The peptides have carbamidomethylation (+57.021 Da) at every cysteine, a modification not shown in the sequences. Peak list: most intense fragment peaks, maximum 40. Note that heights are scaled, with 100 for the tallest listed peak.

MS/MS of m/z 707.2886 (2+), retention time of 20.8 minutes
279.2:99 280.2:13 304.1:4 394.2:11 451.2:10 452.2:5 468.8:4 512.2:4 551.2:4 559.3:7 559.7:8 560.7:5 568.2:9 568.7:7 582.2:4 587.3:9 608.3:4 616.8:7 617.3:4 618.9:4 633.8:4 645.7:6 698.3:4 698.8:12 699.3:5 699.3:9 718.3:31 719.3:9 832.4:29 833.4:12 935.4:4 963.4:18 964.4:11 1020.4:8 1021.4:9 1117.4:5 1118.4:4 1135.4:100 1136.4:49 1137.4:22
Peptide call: RMGGGGAMNMGDPY (prob. 0.99)
Monoisotopic mass: 1412.5635 Da; Precursor error: -0.6 ppm; Share of listed intensity explained: 76%; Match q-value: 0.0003; From protein: Splicing factor, proline- and glutamine-rich (SFPQ, P23246); Position in protein: 611-624; Cleavage: one end was not made by the enzyme; Order taken from the database: R1-A7
Peak assignments: [(279.2, "y2+"), (394.2, "y3+"), (451.2, "y4+"), (559.3, "a7+"), (568.2, "b12++"), (582.2, "y5+"), (587.3, "b7+"), (616.8, "b13++"), (698.3, "prec-H2O++"), (718.3, "b8+"), (719.3, "b8+ isotope"), (832.4, "b9+"), (833.4, "b9+ isotope"), (935.4, "a10+"), (963.4, "b10+"), (964.4, "b10+ isotope"), (1020.4, "b11+"), (1117.4, "b12-H2O+"), (1135.4, "b12+"), (1136.4, "b12+ isotope")]

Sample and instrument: The biological source of the sample is Homo sapiens. Enzymatic digestion was performed using chymotrypsin. Instrument for these spectra: timsTOF Pro 2. MS2 resolution: low (0.5 m/z tolerance).